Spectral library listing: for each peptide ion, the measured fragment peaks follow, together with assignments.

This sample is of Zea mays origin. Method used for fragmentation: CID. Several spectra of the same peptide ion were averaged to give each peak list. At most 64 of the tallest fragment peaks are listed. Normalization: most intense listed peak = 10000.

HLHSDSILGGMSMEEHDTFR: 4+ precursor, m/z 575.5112
315.112 : 1159
339.147 : 1614 (b6^2)
340.113 : 1779
388.200 : 1169 (b3)
409.139 : 2003
418.722 : 1354
422.237 : 1009
423.225 : 2183 (y3)
427.146 : 1583 (internal HSDS)
489.190 : 1169
493.262 : 1054
502.702 : 1473
532.710 : 1014 (y8^2)
538.258 : 3196 (y4)
538.272 : 2502
538.292 : 2043
539.247 : 1888
539.286 : 1444
547.292 : 1154
566.773 : 1364
567.312 : 1129
590.258 : 2108 (b5)
612.381 : 1239
641.757 : 3137 (y10^2)
646.342 : 4485
657.301 : 1318 (y5-H2O)
659.277 : 5127 (b6-H2O)
661.759 : 1263 (y11-NH3^2)
662.354 : 1614
670.769 : 1813
671.263 : 1254
675.313 : 5986 (y5)
677.294 : 10000 (b6)
697.365 : 1444
698.775 : 8901 (y12^2)
721.344 : 1179
726.348 : 1368
734.378 : 1478
744.369 : 1039
744.413 : 1239
746.310 : 1299 (y13-H2O^2)
755.315 : 3442 (y13^2)
760.382 : 1214
762.384 : 2003 (a7)
772.361 : 7217 (b7-H2O)
790.366 : 4231 (b7)
804.352 : 3936 (y6)
806.443 : 1154
838.372 : 1034
859.285 : 1254
867.403 : 1184
879.402 : 2233
880.428 : 1698
881.423 : 1968
891.422 : 4131
892.437 : 1328
904.497 : 1318
921.467 : 2103
922.473 : 3127
933.393 : 5820 (y7)
1064.437 : 2673 (y8)
1066.424 : 1523
1151.450 : 2417 (y9)
1152.470 : 1499 (y9 isotope)
Conf.: confident

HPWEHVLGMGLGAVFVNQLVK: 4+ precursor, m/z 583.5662
235.114 : 948 (b2)
243.103 : 1842 (internal NQ)
342.173 : 1144 (internal VNQ)
356.185 : 1826 (internal NQL)
450.224 : 1934 (b7^2)
478.730 : 3660 (b8^2)
517.263 : 4937
530.256 : 1237
544.250 : 1019 (b9^2)
550.230 : 1490 (b4)
563.758 : 1669 (b10-H2O^2)
572.764 : 6904 (b10^2)
585.323 : 886
601.357 : 7524 (y5)
603.313 : 999
615.306 : 2118
615.809 : 4304
629.303 : 2783 (b11^2)
630.345 : 4551
641.352 : 2688
644.309 : 1164
648.806 : 1742 (b12-H2O^2)
657.816 : 5894 (b12^2)
658.317 : 6904 (b18^3)
669.280 : 1003 (b5-H2O)
683.404 : 1193 (y6-NH3)
687.285 : 3279 (b5)
693.337 : 2900 (b13^2)
700.426 : 7876 (y6)
702.430 : 1472
742.867 : 1107 (b14^2)
743.432 : 2820
758.362 : 1271 (a6)
762.387 : 974 (internal PWEHVL)
786.357 : 957 (b6)
830.458 : 773 (y7-NH3)
847.491 : 10000 (y7)
893.493 : 1921
899.445 : 1423 (b7)
946.561 : 1954 (y8)
1006.583 : 824
1007.468 : 1427
Conf.: confident

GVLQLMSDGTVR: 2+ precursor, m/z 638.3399
231.056 : 994
270.176 : 555 (b3)
302.094 : 969
310.169 : 580
353.104 : 452
371.111 : 1340
381.206 : 472 (b4-NH3)
389.126 : 487
398.234 : 1200 (b4)
432.250 : 1602 (y4)
433.243 : 466
470.180 : 905
473.229 : 898
484.326 : 190
494.741 : 1073 (y9-H2O^2)
503.750 : 560 (y9^2)
504.270 : 378
511.316 : 1315 (b5)
544.267 : 1238
547.276 : 1395 (y5)
549.329 : 395
560.789 : 237
561.291 : 239
573.228 : 239
580.314 : 363
616.298 : 663 (y6-H2O)
634.305 : 5869 (y6)
643.234 : 371
659.253 : 401
667.353 : 739
668.375 : 380
688.404 : 1068
691.337 : 3264
747.336 : 381 (y7-H2O)
759.448 : 561
765.345 : 10000 (y7)
790.402 : 4792
830.418 : 461
878.428 : 9414 (y8)
888.416 : 322
889.469 : 2981
931.469 : 593
976.501 : 2715
989.460 : 1494 (y9-NH3)
1006.486 : 4185 (y9)
1030.551 : 1190
1047.542 : 897
1119.566 : 1130 (y10)
1161.517 : 1580
Conf.: confident

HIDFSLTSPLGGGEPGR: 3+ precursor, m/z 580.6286
312.160 : 605 (y3-NH3)
329.186 : 950 (y3)
366.168 : 515 (b3)
398.697 : 552 (b7-H2O^2)
420.215 : 1714 (y9^2)
433.207 : 871
442.212 : 685 (b8-H2O^2)
513.236 : 790 (b4)
515.248 : 815 (y5)
572.270 : 2561 (y6)
582.257 : 1221 (b5-H2O)
600.269 : 2913 (b5)
629.291 : 10000 (y7)
685.358 : 643 (a6)
695.341 : 1072 (b6-H2O)
713.351 : 1886 (b6)
742.373 : 3997 (y8)
796.387 : 2042 (b7-H2O)
814.398 : 1137 (b7)
839.425 : 4155 (y9)
865.409 : 1383
873.435 : 403 (a8)
883.419 : 2590 (b8-H2O)
901.429 : 1952 (b8)
926.457 : 926 (y10)
Conf.: confident